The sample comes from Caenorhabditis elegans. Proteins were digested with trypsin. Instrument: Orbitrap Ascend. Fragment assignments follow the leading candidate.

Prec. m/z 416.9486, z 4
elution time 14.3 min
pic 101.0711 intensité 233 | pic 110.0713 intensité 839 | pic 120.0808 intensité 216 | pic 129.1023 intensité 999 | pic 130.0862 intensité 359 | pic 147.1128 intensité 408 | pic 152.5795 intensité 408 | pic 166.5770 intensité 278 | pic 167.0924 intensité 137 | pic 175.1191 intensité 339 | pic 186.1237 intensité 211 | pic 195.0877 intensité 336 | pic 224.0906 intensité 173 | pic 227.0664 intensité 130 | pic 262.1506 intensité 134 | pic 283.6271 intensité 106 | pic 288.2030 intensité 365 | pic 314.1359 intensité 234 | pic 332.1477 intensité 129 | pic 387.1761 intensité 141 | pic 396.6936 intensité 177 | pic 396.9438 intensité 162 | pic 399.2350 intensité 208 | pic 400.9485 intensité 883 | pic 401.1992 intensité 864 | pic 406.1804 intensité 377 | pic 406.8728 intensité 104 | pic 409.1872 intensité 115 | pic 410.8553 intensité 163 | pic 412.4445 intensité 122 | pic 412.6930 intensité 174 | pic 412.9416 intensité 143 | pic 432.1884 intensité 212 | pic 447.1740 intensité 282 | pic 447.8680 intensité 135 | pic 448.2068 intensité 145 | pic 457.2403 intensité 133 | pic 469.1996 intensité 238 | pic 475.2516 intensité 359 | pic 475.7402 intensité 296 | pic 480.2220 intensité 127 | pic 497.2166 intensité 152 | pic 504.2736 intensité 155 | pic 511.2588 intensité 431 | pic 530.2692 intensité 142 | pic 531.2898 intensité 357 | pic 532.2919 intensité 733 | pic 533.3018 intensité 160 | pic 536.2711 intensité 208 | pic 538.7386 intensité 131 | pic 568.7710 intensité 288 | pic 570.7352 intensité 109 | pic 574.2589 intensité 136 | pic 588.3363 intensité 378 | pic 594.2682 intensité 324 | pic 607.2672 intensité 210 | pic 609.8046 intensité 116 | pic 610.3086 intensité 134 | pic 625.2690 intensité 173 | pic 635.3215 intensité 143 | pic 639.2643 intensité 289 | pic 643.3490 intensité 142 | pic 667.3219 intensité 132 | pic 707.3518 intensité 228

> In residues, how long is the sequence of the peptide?
It has 13 residues.

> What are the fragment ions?
imm(Q) 101.0711 | imm(H) 110.0713 | imm(F) 120.0808 | y1-H2O 129.1023 | y1-NH3 130.0862 | y1 147.1128 | b3^2+ 166.5770 | a2 167.0924 | b2 195.0877 | b4^2+ 224.0906 | b3-H2O 314.1359 | b3 332.1477 | precursor-CH4SO^4+ 400.9485 | y6^2+ 401.1992 | y9^3+ 406.8728 | precursor-H2O^4+ 412.4445 | precursor-NH3^4+ 412.6930 | precursor-NH3^4+ iso1 412.9416 | b4 447.1740 | b11^3+ 469.1996 | b8^2+ 497.2166 | y8-CH4SO^2+ 504.2736 | y8^2+ 536.2711 | b9^2+ 570.7352 | y9^2+ 609.8046 | y9^2+ iso1 610.3086 | y10-CH4SO^2+ 635.3215 | b10^2+ 639.2643 | y10^2+ 667.3219

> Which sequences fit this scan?
HGHDFNREM[+15.9949]HQLK
Confidence: confident, 99%
Alternative assignments: none in contention
Probable second peptide in the scan: NDADKINAM[+15.9949]SR (3+), giving y1 175.1191 | y2 262.1506 | y3 409.1872 | y4 480.2220 | y5 594.2682 | y6 707.3518